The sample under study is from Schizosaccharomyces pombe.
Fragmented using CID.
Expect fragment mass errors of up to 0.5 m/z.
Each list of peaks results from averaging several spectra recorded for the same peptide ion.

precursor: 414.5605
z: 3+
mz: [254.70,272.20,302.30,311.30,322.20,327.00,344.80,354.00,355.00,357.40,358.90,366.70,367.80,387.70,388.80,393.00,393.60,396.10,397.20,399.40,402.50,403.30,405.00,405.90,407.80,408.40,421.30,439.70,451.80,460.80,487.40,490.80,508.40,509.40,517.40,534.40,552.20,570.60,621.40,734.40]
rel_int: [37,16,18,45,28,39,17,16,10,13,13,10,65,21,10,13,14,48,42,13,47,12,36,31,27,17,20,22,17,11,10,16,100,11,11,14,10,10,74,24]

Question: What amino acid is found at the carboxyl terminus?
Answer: Arginine (R)

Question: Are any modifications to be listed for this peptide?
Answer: Yes, record oxidation on M10.

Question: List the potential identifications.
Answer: LHVAAEISVM(ox)R [95%]

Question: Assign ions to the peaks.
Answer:
- y4, 508.40
- y5 or b6, 621.40
- b7++, 367.80
- b8-H2O++ or y7-H2O++, 402.50
- y5++ or b6++, 311.30
- y4++, 254.70
- y2, 322.20
- b7, 734.40
- y3 or b4, 421.30
- b6-H2O++ or y5-H2O++, 302.30
- b9-H2O++, 451.80
- b10++, 534.40
- b7-H2O++, 358.90
- y4 M+1, 509.40
- b9++, 460.80